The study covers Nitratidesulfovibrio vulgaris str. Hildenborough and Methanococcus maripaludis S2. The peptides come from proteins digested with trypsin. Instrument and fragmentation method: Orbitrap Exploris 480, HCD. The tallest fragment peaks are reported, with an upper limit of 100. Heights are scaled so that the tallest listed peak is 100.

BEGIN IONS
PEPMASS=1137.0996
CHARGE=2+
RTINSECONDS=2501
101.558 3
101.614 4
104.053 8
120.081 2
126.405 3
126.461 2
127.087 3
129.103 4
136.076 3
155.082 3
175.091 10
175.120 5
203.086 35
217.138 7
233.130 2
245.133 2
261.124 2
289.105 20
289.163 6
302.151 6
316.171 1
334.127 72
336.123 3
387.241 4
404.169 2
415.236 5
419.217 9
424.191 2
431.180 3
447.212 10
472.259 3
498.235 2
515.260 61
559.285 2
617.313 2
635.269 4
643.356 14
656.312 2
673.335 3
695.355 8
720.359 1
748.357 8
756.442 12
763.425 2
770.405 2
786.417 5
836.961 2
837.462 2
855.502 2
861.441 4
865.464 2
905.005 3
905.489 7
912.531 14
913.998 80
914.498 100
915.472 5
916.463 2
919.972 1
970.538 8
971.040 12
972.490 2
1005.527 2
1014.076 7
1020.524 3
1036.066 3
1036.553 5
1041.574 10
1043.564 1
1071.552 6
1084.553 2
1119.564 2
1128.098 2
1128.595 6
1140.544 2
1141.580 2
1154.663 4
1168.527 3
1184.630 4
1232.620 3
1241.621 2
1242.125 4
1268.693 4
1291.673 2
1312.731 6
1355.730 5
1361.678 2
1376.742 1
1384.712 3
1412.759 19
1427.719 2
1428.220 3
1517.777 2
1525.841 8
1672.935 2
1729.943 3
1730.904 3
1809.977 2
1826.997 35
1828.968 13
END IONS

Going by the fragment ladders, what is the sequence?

Precursor m/z 1137.0996, charge 2+, neutral mass 2272.185 Da.

Reading the y ions from the C-terminus, with water plus a proton (19.018) as the start:
y1 175.120: +156.102 = R
y2 289.163: +114.043 = N
y4 515.260: +226.097 = possibly E + P
y5 643.356: +128.096 = K
y6 756.442: +113.086 = L/I
y7 855.502: +99.060 = V
y8 912.531: +57.029 = G
y9 1041.574: +129.043 = E
y10 1154.663: +113.089 = L/I
y11 1268.693: +114.030 = N
y12 1355.730: +87.037 = S
y13 1412.759: +57.029 = G
y14 1525.841: +113.082 = L/I
y16 1729.943: +204.102 = possibly F + G
y17 1826.997: +97.054 = P
Last y ion to whole peptide (MH+): 446.19 = unidentified residues

b ladder, read from the N-terminal end, beginning with a proton (1.007):
b2 203.086: +202.079 = possibly A + M, or C + V, or D + S, or T + T
b3 334.127: +131.041 = M
b4 447.212: +113.085 = L/I
b? 748.357: +301.145 = unidentified residues
b? 861.441: +113.084 = L/I
b? 1232.620: +371.179 = unidentified residues
b? 1361.678: +129.058 = E

So far the sequence reads <202.079>MLP<204.102>LGSNLEGVLK<226.097>NR, with masses in place of the unread parts. Mass does not tell L from I, so L stands for either.

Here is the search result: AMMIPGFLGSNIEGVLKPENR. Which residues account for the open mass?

202.079: AM, 202.078 by calculation
204.102: GF, 204.090 by calculation
226.097: PE, 226.095 by calculation
The peptide's calculated mass is 2272.171 Da.

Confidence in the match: 0.99
Peak identities: 175.120 [y1]; 289.163 [y2]; 515.260 [y4]; 643.356 [y5]; 756.442 [y6]; 855.502 [y7]; 912.531 [y8]; 1041.574 [y9]; 1154.663 [y10]; 1268.693 [y11]; 1355.730 [y12]; 1412.759 [y13]; 1525.841 [y14]; 763.425 [y14^2+]; 836.961 [y15^2+]; 1729.943 [y16]; 865.464 [y16^2+]; 1826.997 [y17]; 913.998 [y17^2+]; 970.538 [y18^2+]; 1036.066 [y19^2+]; 203.086 [b2]; 334.127 [b3]; 447.212 [b4]; 748.357 [b7]; 861.441 [b8]; 1232.620 [b12]; 1361.678 [b13]; 498.235 [y4-NH3]; 1809.977 [y17-NH3]; 905.489 [y17-NH3^2+]; 175.091 [a2]; 419.217 [a4]; 720.359 [a7]; 1128.098 [precursor-H2O^2+]; 1128.595 [precursor-NH3^2+]; 127.087 [int. PG-CO]; 155.082 [int. PG]; 217.138 [int. MI-CO]; 245.133 [int. MI]; 302.151 [int. PGF]; 415.236 [int. IPGF]; 472.259 [int. PGFLG]; 104.053 [immonium M]; 120.081 [immonium F]; 837.462 [y15^2+ M+1]; 914.498 [y17^2+ M+1]; 971.040 [y18^2+ M+1]